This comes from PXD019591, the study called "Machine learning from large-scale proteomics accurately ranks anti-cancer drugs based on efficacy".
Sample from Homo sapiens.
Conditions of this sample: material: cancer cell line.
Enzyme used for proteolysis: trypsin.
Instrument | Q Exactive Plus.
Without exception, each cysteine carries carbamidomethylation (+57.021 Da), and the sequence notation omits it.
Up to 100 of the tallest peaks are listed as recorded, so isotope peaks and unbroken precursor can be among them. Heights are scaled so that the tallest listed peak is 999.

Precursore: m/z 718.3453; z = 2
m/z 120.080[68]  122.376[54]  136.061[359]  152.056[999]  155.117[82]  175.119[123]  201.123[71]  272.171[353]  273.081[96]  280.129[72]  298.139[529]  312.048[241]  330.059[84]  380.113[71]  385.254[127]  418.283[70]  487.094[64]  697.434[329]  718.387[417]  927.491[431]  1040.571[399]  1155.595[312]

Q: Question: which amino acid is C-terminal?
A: R, that is, arginine.

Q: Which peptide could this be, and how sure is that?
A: T[+79.9663]VDIDDAQILPR
Estimated confidence: confident, 99%

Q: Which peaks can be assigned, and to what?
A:
175.119: y(1)
272.171: y(2)
298.139: b(3)-H3PO4
385.254: y(3)
697.434: y(6)
927.491: y(8)
1040.571: y(9)
1155.595: y(10)